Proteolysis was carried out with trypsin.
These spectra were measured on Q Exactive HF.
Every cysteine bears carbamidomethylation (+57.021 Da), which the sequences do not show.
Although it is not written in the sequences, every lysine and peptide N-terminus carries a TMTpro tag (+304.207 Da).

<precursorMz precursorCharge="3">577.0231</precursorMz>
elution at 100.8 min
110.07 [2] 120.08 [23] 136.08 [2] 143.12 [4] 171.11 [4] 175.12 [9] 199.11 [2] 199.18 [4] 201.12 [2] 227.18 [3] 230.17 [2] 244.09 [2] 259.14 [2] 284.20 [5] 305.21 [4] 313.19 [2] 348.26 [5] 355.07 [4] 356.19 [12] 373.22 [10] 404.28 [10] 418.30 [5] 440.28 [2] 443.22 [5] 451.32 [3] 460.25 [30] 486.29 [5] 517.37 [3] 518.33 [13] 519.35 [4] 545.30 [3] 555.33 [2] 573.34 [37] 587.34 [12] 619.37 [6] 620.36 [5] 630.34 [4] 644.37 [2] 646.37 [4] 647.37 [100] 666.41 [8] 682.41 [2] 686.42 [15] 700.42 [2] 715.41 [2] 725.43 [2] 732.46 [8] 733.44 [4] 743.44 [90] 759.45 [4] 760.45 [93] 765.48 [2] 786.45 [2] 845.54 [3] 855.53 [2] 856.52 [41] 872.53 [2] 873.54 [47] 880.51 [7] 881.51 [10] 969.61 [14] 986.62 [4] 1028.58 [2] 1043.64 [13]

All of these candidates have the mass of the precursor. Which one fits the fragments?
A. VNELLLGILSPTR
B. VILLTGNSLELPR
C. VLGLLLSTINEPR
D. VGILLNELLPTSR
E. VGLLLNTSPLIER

VNELLLGILSPTR, labeled A. The b and y ion matches total 15 for A, 3 for B, 3 for C, 6 for D and 2 for E.

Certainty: firm, 99%
Fragment assignments:
175.12 → y1
373.22 → y3
460.25 → y4
573.34 → y5
686.42 → y6
743.44 → y7
856.52 → y8
969.61 → y9
404.28 → b1
518.33 → b2
647.37 → b3
760.45 → b4
873.54 → b5
986.62 → b6
1043.64 → b7
259.14 → y2-NH3
356.19 → y3-NH3
443.22 → y4-NH3
555.33 → y5-H2O
725.43 → y7-H2O
630.34 → b3-NH3
855.53 → b5-H2O
619.37 → a3
732.46 → a4
845.54 → a5
143.12 → internal LG-CO
171.11 → internal LG
199.11 → internal PT
199.18 → internal LL-CO
201.12 → internal LS
227.18 → internal LL
244.09 → internal NE
284.20 → internal LLG
305.21 → cleaved tag